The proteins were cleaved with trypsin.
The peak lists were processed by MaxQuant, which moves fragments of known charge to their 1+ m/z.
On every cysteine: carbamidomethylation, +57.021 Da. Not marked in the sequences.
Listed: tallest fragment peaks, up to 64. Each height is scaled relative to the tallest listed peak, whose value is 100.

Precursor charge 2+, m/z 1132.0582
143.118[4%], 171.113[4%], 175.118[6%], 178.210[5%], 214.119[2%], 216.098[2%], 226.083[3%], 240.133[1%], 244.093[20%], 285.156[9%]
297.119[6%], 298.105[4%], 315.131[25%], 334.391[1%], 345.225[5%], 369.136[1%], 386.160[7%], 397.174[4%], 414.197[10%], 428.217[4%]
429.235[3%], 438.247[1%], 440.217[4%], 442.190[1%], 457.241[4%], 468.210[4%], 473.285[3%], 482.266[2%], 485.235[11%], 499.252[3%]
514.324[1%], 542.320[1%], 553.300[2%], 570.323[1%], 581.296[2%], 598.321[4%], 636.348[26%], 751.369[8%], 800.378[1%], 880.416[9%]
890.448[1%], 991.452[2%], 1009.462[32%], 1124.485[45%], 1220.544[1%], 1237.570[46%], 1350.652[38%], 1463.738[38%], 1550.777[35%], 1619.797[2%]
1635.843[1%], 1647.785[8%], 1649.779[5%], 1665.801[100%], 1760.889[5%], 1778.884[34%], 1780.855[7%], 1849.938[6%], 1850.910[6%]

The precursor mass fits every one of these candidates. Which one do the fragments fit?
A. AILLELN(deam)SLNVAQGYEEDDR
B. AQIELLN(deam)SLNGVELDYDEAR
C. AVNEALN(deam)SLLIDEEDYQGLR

AVNEALN(deam)SLLIDEEDYQGLR, listed as C.

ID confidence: confident, 99%
Marked peaks: a2 143.118 | b2 171.113 | y1 175.118 | int. VN 214.119 | int. NE-28 216.098 | int. NE-18 226.083 | int. NE 244.093 | b3 285.156 | int. NEA-18 297.119 | int. NEA 315.131 | y3 345.225 | b4-17 397.174 | b4 414.197 | int. NEAL 428.217 | int. LN(deam)SL 429.235 | a5 457.241 | b5-17 468.210 | y4 473.285 | b5 485.235 | a6 570.323 | b6-17 581.296 | b6 598.321 | y5 636.348 | y6 751.369 | b8 800.378 | y7 880.416 | y8-18 991.452 | y8 1009.462 | y9 1124.485 | y10-17 1220.544 | y10 1237.570 | y11 1350.652 | y12 1463.738 | y13 1550.777 | y14-18 1647.785 | y14 1665.801 | y15-18 1760.889 | y15 1778.884 | y16 1849.938